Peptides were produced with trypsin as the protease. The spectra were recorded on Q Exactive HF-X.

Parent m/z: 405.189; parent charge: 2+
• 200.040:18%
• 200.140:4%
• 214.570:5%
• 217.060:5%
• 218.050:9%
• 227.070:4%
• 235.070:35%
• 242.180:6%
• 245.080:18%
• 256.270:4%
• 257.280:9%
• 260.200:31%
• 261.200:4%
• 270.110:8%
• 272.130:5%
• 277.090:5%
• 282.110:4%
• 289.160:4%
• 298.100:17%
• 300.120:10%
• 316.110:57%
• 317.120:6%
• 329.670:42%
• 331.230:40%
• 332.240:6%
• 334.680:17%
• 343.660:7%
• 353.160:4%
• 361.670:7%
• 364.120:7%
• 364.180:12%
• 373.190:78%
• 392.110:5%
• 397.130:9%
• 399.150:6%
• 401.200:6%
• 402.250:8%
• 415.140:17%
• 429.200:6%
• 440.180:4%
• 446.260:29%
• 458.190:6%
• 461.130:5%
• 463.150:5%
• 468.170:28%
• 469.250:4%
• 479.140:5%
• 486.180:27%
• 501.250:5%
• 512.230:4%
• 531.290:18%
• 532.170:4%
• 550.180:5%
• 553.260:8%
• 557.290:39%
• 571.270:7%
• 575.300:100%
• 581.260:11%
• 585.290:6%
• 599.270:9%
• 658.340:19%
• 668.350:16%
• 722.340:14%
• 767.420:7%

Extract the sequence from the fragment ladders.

At charge 2+, a precursor m/z of 405.189 gives a neutral mass of 808.363 Da.

y-ion series, C-terminus onward, starting at 19.018 (water plus a proton):
y2 260.200: +241.182 = a gap consistent with K + L/I
y3 331.230: +71.030 = A
y4 446.260: +115.030 = D
y5 575.300: +129.040 = E
y6 722.340: +147.040 = M(+15.99)
From the final y ion to the whole peptide (MH+): 87.03 = S

The b-ion series, read from the N-terminus, with a start of 1.007 (one proton):
b2 235.070: +234.063 = a gap consistent with C + M, or M(+15.99) + S
b3 364.120: +129.050 = E
b4 479.140: +115.020 = D
b5 550.180: +71.040 = A
Gap from the last b ion to MH+ - H2O: 241.18 = a gap consistent with K + L/I

Result: SM[Oxidation]EDA{241.182}, incomplete where a mass is shown.

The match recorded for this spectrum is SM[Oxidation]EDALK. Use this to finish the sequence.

241.182: LK, 241.179 by calculation
The whole peptide comes to 808.364 Da, against 808.363 measured.

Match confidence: almost certain, 98%
Annotated peaks: 575.300 = y5 | 373.190 = p-64^2 | 316.110 = internal-EDA | 329.670 = y6-64^2 | 331.230 = y3 | 557.290 = y5-18 | 235.070 = b2 | 260.200 = y2 | 446.260 = y4 | 486.180 = b5-64 | 658.340 = y6-64 | 298.100 = internal-EDA-18 | 722.340 = y6 | 300.120 = b3-64 | 364.120 = b3 | 361.670 = y6^2 | 463.150 = internal-M[Oxidation]EDA | 550.180 = b5 | 479.140 = b4 | 217.060 = b2-18 | 461.130 = b4-18 | 392.110 = internal-M[Oxidation]ED | 353.160 = y6-17^2 | 532.170 = b5-18